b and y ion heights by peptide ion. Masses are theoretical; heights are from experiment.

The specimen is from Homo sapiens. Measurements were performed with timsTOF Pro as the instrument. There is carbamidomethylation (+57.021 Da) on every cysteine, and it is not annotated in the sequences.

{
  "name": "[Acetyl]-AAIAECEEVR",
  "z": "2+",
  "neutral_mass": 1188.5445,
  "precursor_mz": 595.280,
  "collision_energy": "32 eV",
  "productMz": [532.273,787.329,821.346,892.383,1005.467,1076.504],
  "int": [69,100,32,46,62,54],
  "ion": ["y4","b7","y6","y7","y8","y9"]
}

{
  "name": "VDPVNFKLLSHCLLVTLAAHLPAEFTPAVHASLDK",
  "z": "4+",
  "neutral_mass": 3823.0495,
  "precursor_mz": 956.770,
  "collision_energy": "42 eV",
  "productMz": [215.103,525.267,670.352,672.335,741.883,762.406,840.457,937.510,1011.066,1171.656,1444.281,1482.759],
  "int": [99,99,55,24,100,75,81,58,83,85,45,62],
  "ion": ["b2","b5","y6","b6","y14 2+","b13 2+","y8","y9","b18 2+","b21 2+","b26 2+","y14"]
}

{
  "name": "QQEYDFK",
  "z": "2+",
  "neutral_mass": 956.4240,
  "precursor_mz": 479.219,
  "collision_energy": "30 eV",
  "productMz": [294.181,386.167,409.208,572.271,701.314,811.326,829.373],
  "int": [100,57,45,66,22,50,39],
  "ion": ["y2","b3","y3","y4","y5","b6","y6"]
}